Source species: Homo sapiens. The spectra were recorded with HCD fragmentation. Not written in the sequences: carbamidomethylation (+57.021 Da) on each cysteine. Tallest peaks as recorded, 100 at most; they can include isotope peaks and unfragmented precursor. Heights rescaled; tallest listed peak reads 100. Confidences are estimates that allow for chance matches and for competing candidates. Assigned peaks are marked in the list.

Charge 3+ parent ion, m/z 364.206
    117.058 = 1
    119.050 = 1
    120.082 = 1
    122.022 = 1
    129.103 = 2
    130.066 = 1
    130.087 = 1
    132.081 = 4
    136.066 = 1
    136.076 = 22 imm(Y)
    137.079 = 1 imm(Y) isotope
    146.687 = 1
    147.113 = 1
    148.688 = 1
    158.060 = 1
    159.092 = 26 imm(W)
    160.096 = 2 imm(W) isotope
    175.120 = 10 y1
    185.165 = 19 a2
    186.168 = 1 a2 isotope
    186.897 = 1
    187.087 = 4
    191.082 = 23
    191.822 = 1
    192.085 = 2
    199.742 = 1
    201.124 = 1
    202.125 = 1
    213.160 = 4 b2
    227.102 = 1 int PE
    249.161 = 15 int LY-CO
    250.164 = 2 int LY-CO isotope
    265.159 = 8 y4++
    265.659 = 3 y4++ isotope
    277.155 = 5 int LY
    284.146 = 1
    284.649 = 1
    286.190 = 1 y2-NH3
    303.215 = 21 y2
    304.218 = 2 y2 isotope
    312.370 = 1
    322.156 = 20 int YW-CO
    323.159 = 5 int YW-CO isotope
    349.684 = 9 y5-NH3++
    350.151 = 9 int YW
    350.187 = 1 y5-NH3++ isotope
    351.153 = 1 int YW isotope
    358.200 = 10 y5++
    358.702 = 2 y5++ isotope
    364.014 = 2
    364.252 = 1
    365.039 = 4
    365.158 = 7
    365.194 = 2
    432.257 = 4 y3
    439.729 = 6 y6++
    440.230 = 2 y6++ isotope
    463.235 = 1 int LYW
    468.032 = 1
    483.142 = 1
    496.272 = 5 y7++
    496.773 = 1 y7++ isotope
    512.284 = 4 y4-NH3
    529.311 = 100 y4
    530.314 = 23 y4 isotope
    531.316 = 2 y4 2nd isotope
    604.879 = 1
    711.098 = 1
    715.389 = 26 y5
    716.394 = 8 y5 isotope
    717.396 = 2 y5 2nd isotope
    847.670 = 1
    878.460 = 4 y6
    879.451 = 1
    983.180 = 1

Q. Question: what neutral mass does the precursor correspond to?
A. (m/z − 1.00728) × 3 = 1089.596 Da.

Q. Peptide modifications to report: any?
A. Modifications to report: none.

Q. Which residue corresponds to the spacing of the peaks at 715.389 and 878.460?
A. The difference is 163.071, which corresponds to tyrosine (Y), residue mass 163.063.

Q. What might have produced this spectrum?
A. VLYWPEKR
Confidence: 99%
Close rivals: none close

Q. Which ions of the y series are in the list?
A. y1, y2, y3, y4, y5, y6 and y7.